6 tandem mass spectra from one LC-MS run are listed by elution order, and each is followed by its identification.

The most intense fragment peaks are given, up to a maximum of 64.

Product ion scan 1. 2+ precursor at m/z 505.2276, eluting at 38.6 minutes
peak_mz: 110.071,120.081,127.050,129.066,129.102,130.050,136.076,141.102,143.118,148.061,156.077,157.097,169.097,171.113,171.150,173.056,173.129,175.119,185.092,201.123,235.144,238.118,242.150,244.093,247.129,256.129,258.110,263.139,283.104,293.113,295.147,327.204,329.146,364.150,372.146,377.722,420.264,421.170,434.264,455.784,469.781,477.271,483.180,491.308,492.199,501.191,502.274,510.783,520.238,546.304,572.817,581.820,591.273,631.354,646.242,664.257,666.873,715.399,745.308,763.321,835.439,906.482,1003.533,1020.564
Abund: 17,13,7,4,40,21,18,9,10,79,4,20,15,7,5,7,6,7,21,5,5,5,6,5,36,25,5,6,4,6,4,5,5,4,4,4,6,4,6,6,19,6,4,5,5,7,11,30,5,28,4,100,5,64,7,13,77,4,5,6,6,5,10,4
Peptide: GDAGAEYVVE
Estimated confidence: 0.99
Also possible: none
Fragment ions: 148.061 = y1, 247.129 = y2, 130.050 = y1-H2O, 136.076 = imm(Y), 664.257 = b7, 646.242 = b7-H2O, 173.056 = b2, 501.191 = b6, 763.321 = b8, 745.308 = b8-H2O, 329.146 = internal AGAE, 244.093 = b3, 258.110 = internal GAE, 364.150 = internal AEY, 421.170 = internal GAEY, 283.104 = b4-H2O, 483.180 = b6-H2O

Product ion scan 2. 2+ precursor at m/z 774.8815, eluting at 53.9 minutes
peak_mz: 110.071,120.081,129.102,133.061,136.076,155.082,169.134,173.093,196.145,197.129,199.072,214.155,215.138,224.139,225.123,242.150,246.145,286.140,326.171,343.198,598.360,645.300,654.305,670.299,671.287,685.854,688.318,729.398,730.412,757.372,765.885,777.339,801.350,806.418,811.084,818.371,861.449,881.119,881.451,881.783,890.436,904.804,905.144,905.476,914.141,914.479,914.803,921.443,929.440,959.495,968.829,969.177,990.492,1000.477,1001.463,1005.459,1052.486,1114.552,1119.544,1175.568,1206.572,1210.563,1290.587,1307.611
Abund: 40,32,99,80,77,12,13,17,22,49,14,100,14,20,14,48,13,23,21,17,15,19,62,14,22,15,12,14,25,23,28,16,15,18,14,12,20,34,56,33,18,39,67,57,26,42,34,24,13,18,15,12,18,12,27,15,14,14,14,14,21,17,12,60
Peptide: QLTSEEMKAIDGLN
Estimated confidence: 0.99
Also possible: none
Fragment ions: 214.155 = a2, 133.061 = y1, 654.305 = y12++, 1307.611 = y12, 197.129 = internal LT-H2O, 242.150 = b2, 765.885 = precursor-H2O++, 1001.463 = b9-NH3, 730.412 = y7, 286.140 = y3-NH3, 671.287 = b6-NH3, 326.171 = b3-NH3, 1206.572 = y11, 224.139 = b2-H2O, 861.449 = y8, 645.300 = y12-H2O++, 990.492 = y9, 343.198 = b3, 801.350 = b7-H2O, 670.299 = b6-H2O, 1114.552 = b10-NH3, 215.138 = internal LT, 225.123 = b2-NH3, 1119.544 = y10, 246.145 = y2, 929.440 = b8-H2O, 1290.587 = y12-NH3, 1000.477 = b9-H2O, 688.318 = b6

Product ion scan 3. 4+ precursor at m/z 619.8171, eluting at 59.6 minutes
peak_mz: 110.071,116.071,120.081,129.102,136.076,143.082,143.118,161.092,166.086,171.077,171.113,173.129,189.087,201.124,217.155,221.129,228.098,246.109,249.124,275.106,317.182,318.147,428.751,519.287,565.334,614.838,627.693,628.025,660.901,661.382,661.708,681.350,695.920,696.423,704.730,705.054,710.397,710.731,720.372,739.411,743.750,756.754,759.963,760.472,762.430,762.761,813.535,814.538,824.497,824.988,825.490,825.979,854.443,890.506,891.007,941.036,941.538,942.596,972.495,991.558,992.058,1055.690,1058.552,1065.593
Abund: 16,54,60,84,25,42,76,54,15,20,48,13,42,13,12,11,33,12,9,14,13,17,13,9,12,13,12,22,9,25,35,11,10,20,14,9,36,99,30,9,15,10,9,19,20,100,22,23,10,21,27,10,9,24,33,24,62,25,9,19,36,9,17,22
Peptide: AVM[+15.9949]PDGQFKDISLSDYKGKYVV
Estimated confidence: 0.90
Also possible: none
Fragment ions: 143.118 = a2, 120.081 = imm(F), 171.113 = b2, 720.372 = y19+++, 136.076 = imm(Y), 318.147 = b3, 1058.552 = y9, 428.751 = y7++, 565.334 = y5, 217.155 = y2

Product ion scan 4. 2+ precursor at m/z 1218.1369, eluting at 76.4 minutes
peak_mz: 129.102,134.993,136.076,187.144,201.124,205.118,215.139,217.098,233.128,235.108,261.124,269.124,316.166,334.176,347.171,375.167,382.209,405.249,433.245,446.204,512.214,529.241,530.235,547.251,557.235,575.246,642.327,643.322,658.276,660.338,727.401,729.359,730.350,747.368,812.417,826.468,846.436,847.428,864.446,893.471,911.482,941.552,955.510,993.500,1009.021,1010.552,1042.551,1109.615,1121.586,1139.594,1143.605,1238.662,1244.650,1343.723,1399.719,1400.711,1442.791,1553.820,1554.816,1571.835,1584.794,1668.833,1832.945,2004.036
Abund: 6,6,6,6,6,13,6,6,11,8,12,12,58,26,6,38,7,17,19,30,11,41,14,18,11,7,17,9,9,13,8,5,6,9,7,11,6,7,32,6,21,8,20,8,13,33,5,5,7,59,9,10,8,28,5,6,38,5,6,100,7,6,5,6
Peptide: FSVVPSPKVSDTVVEPYNATLSV
Estimated confidence: 0.99
Also possible: none
Fragment ions: 1571.835 = b15, 316.166 = b3-H2O, 375.167 = internal PYN, 1442.791 = b14, 864.446 = y8, 446.204 = internal PYNA, 1343.723 = b13, 334.176 = b3, 433.245 = b4, 547.251 = internal PYNAT, 405.249 = a4, 660.338 = internal PYNATL, 1009.021 = b19++, 205.118 = y2, 261.124 = internal PY, 233.128 = internal PY-CO, 1143.605 = b11, 235.108 = b2, 941.552 = b9, 1244.650 = b12, 847.428 = y8-NH3, 846.436 = y8-H2O, 215.139 = internal TL, 1554.816 = b15-NH3, 136.076 = imm(Y), 201.124 = internal TV, 187.144 = internal TL-CO, 217.098 = b2-H2O, 1553.820 = b15-H2O, 1042.551 = y20-H2O++

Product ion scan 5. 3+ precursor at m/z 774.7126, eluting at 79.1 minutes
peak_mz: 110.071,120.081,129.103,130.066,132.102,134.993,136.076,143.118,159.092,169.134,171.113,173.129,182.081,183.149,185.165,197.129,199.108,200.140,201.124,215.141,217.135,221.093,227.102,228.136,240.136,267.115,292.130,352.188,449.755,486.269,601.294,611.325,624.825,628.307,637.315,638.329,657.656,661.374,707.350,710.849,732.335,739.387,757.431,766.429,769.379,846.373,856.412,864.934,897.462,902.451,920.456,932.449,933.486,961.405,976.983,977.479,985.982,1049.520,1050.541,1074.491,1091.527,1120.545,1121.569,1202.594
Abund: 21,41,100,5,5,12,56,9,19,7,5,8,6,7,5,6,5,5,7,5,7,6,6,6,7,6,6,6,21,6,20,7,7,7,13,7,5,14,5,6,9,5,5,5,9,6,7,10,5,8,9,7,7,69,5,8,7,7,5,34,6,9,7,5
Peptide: RSEIDMNDIKAFYQKMYGI
Estimated confidence: 0.99
Also possible: none
Fragment ions: 961.405 = b8, 136.076 = imm(Y), 120.081 = imm(F), 1074.491 = b9, 601.294 = b5, 637.315 = b11++, 1120.545 = y9, 920.456 = b15++, 732.335 = b6, 977.479 = b16-NH3++, 902.451 = y7, 611.325 = y5, 856.412 = b14++, 628.307 = b11-H2O++, 624.825 = y10++, 985.982 = b16++, 1049.520 = y8, 352.188 = y3, 292.130 = internal YQ, 486.269 = b4, 221.093 = internal YG, 710.849 = b12++, 846.373 = b7, 739.387 = y6, 976.983 = b16-H2O++, 1202.594 = b10, 171.113 = y2-H2O, 132.102 = y1, 200.140 = internal KA

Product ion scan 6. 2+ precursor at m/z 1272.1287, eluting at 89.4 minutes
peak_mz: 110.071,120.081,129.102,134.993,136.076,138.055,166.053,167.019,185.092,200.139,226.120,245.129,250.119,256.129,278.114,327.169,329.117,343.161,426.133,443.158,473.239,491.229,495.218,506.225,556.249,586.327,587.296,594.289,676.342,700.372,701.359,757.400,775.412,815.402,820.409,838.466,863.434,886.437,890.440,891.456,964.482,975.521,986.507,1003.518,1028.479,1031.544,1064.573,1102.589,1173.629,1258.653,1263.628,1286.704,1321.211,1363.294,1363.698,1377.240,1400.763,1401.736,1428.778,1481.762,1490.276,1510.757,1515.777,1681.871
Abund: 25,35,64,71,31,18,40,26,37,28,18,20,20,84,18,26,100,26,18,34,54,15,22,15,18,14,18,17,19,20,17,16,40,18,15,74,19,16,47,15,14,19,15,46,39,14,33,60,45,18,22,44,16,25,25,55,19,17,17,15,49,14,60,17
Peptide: AAFNSGKVDIVAINDPFIDLNYM[+15.9949]
Estimated confidence: 0.99
Also possible: none
Fragment ions: 329.117 = y2, 1102.589 = b11, 1515.777 = b15, 473.239 = internal DPFI, 890.440 = b9, 1003.518 = b10, 1173.629 = b12, 1286.704 = b13, 775.412 = b8, 166.053 = y1, 1028.479 = y8, 120.081 = imm(F), 443.158 = y3, 136.076 = imm(Y), 343.161 = internal IND, 1263.628 = precursor-NH3++, 700.372 = internal PFIDLN, 1400.763 = b14, 975.521 = a10, 676.342 = b7, 426.133 = y3-NH3, 556.249 = y4, 757.400 = b8-H2O, 986.507 = b10-NH3, 491.229 = b5, 506.225 = internal DLNY, 964.482 = y8-CH4SO, 586.327 = internal PFIDL

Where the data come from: Species listed for the study: Escherichia coli and Homo sapiens. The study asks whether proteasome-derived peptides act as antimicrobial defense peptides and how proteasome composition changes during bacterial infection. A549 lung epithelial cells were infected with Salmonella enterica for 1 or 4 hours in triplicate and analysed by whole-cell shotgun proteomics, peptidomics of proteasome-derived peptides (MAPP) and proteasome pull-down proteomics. Conditions of this sample: strain: A549; material: cells. Data were acquired on peptides that had not been treated with a protease. Instrument: Orbitrap Exploris 480 (fragmentation by HCD).